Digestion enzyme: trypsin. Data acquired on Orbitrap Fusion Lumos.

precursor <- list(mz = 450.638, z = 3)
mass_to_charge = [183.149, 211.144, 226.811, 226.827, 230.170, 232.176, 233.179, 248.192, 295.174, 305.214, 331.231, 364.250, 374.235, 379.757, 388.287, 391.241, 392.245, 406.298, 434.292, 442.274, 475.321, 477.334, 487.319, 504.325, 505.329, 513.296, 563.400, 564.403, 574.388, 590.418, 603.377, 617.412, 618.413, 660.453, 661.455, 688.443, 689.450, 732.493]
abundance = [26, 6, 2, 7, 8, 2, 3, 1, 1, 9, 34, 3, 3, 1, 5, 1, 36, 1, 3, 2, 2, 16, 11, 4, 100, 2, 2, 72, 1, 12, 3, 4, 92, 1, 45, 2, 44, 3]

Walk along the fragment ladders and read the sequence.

Neutral mass 1348.892 Da (precursor m/z 450.638, 3+).

Here is the y series, read from the C-terminus and starting from water plus a proton (19.018):
y2 564.403: +545.385 = possibly K(+304.21) + L/I
y3 661.455: +97.052 = P
y4 732.493: +71.038 = A
Intact peptide (MH+) less the final y ion: 617.41 = an unread stretch

We read the b series from the N-terminus, starting from a proton (1.007):
b1 392.245: +391.238 = S with the terminal +304.21
b2 505.329: +113.084 = L/I
b3 618.413: +113.084 = L/I
b4 689.450: +71.037 = A
Delta mass, final b ion to full peptide (MH+ minus water): 642.44 = an unread stretch

From these steps alone: [TMTpro]-SLLAP<gap 545.385>. L = Leu or Ile.

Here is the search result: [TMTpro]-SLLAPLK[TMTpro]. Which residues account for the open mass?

LK[TMTpro] accounts for the 545.385 gap (calc. 545.386).
Peptide mass: 1348.894 Da (calculated).

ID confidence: 0.90
Labelled peaks:
183.149 int. PL-CO
211.144 int. PL
305.214 whole tag
331.231 y3(2+)
364.250 a1
392.245 b1
434.292 y1-NH3
477.334 a2
487.319 b2-H2O
505.329 b2
564.403 y2
590.418 a3
618.413 b3
661.455 y3
689.450 b4
732.493 y4